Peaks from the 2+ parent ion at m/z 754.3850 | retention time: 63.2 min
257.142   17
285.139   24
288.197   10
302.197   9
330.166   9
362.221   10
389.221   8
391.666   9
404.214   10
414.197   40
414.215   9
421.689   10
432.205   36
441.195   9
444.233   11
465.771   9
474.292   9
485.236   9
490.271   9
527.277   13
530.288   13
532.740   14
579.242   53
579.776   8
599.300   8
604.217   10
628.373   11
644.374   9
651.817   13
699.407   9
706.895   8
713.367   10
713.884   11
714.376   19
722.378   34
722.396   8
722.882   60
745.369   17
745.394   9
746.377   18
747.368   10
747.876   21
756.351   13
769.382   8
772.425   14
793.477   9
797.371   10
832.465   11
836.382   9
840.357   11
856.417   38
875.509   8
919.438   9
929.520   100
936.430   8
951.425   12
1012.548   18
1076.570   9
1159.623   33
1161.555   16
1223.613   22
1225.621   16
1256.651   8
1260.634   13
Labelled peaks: y6 at 628.373, y8 at 832.465, y9 at 929.520, y10 at 1076.570, y11 at 1223.613, b2 at 285.139, b3 at 432.205, b4 at 579.242, b8 at 951.425, b10 at 1161.555, y11-CH4SO at 1159.623, b3-H2O at 414.197, a2 at 257.142, a3 at 404.214, parent-CH4SO(2+) at 722.378, parent-H2O(2+) at 745.369
Peptide call: HFFM[+15.9949]PGFAPLTAR
Probability correct: 99%
Runners-up: none
Modifications: oxidation on M4
Molecular formula: C72H102N18O16S
Calculated mass: 1506.7442 Da
From protein: Tubulin beta-3 chain (TUBB3, Q13509)
Location: 264-276
Species: Homo sapiens
Observed mass: 1506.755 Da
Termini: one end was not made by the enzyme

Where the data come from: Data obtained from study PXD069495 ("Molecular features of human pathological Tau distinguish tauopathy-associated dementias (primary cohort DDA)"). Sampled organism(s): Homo sapiens. Sample details: material: cerebral cortex; clinical group: Alzheimer disease; extract: sarkosyl-insoluble fraction. Protease used: trypsin. Spectrometer: timsTOF Pro.